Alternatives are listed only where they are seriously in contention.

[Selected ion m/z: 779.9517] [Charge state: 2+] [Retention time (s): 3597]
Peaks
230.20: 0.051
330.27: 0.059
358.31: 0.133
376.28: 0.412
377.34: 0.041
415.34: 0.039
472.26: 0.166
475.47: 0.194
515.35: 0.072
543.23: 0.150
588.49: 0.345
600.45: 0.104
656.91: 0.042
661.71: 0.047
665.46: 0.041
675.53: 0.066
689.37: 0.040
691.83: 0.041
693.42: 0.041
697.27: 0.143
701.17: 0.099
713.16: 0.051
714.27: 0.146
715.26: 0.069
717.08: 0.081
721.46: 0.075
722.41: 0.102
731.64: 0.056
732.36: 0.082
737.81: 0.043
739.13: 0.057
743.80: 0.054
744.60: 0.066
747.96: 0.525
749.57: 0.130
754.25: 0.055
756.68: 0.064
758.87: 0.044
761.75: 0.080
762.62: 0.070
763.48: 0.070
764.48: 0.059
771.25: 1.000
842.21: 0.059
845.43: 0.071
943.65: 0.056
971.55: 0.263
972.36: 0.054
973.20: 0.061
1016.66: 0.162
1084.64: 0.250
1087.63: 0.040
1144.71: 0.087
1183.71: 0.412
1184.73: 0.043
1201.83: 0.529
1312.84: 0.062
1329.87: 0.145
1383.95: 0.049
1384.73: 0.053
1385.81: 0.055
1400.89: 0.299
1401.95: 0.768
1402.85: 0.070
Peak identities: 330.27 = a1, 358.31 = b1, 376.28 = y1, 377.34 = y1 iso1, 415.34 = b2, 472.26 = b3, 475.47 = y2, 515.35 = a4, 543.23 = b4, 588.49 = y3, 600.45 = b5, 697.27 = b6-NH3, 714.27 = b6, 715.26 = b6 iso1, 771.25 = prec-H2O 2+, 971.55 = b8, 972.36 = b8 iso1, 1016.66 = y7, 1084.64 = b9, 1087.63 = y8, 1144.71 = y9, 1183.71 = b10, 1201.83 = y10
Best candidate: (+229.16)-QGGAGNQELVK(+229.16) (0.99)
Formula: C61[13C]8H117N17[15N]2O21
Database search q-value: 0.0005
From protein: Chaperonin 60 (PAPYR_10635, B0F464)
Taxon: Paratrimastix pyriformis
Measured neutral mass: 1557.889 Da
Stretches of unproven order: Q7-E8

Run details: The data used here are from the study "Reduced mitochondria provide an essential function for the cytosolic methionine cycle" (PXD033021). Sample: Paratrimastix pyriformis. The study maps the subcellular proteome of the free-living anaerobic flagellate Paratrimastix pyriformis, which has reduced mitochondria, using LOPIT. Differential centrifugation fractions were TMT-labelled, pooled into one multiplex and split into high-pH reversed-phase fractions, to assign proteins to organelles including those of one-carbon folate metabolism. Sample details: material: cells; tmt channels: differential centrifugation subcellular fractions (LOPIT). The sample was digested using trypsin. These are CID spectra acquired on Orbitrap Fusion. The fragment scans are low resolution (about ±0.5 m/z).